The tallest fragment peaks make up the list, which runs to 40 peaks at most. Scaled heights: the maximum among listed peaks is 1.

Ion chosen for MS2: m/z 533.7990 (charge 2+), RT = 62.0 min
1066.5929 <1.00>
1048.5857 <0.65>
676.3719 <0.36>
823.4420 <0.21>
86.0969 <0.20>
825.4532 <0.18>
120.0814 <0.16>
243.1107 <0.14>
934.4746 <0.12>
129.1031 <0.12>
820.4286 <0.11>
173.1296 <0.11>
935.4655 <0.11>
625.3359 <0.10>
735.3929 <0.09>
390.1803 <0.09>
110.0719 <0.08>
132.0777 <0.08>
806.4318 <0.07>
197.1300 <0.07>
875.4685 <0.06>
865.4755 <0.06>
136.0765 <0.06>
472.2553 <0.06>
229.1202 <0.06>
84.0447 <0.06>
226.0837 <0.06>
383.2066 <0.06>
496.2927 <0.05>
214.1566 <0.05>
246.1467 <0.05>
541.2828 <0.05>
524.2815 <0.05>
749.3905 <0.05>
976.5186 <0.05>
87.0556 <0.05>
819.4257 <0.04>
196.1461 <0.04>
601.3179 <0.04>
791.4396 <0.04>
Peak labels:
ion	m/z
parent	1066.5929
imm L/I	86.0969
y7	825.4532
y5	625.3359
imm H	110.0719
y2-17	229.1202
imm E-18	84.0447
y3	383.2066
y4	496.2927
a2	214.1566
y2	246.1467
Best hit: QLSLELHQV [confident]
Modified residues: none; Molecular formula: C47H79N13O15; Monoisotopic mass: 1065.5819 Da; Precursor mass error: +1.5 ppm; Cleavages seen: 5 of 8; Species: Homo sapiens; Order not shown by the fragments: Q1-L2, S3-L4, Q8-V9
Probably mixed in: NQFPGFKEV, 2+, precursor 533.27. Ions: b2 243.1107, b3 390.1803, y6 676.3719, b7 819.4257, y7 823.4420

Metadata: The sample material stems from Homo sapiens. The sample: run type: fraction series; strain: SK-N-MC expressing HLA-A*02:01; material: cells; health: Ewing sarcoma; treatment: untreated; extract: HLA class I peptides (bb7.2 immunoprecipitation); fraction: 1. Protease digestion: not performed. Data were collected on Orbitrap Fusion.